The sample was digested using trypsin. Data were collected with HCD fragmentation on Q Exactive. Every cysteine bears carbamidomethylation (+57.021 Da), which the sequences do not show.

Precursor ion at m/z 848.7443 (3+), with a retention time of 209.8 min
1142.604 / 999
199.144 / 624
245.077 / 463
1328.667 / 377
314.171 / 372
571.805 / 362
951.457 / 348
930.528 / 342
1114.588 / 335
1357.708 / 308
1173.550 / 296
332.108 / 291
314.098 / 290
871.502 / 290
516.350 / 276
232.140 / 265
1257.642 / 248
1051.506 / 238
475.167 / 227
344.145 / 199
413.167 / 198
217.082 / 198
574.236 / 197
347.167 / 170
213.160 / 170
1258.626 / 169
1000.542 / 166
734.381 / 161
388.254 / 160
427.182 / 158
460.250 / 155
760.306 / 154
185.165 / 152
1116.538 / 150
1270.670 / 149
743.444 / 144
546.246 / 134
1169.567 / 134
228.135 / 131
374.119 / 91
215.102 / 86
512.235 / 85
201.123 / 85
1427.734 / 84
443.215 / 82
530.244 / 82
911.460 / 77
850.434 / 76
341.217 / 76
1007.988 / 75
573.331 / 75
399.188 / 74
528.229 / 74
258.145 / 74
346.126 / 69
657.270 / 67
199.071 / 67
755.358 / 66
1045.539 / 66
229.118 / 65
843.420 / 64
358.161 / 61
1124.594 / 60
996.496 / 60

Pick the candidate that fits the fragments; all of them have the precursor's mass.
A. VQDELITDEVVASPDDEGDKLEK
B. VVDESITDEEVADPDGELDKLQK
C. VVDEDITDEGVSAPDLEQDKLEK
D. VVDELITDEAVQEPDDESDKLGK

VVDESITDEEVADPDGELDKLQK (B). Matched b and y ions per candidate: 1 for A, 18 for B, 5 for C and 5 for D.

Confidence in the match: high
Matched peaks:
mz,ion
199.071,internal ES-H2O
199.144,b2
201.123,internal SI
215.102,internal VD
217.082,internal ES
229.118,internal EV
245.077,internal DE
258.145,y2-NH3
314.098,internal DES-H2O
314.171,b3
332.108,internal DES
344.145,internal VDE
346.126,internal TDE
358.161,internal EEV
374.119,internal DEE
388.254,y3
443.215,b4
475.167,internal TDEE
512.235,b5-H2O
516.350,y4
530.244,b5
571.805,y10^2
843.420,y15^2
930.528,y8
951.457,y17^2
1007.988,y18^2
1045.539,y9
1051.506,y19^2
1124.594,y10-H2O
1142.604,y10
1173.550,y21^2
1257.642,y11
1328.667,y12
1427.734,y13
Further peaks fit a co-eluting peptide: LVQSGVNEGAGLILDGR (2+), giving b2 213.160, y2 232.140, b3 341.217, y3 347.167, y4 460.250, y5 573.331, y7 743.444, y9 871.502, y10 1000.542, y11 1114.588, y13 1270.670, y14 1357.708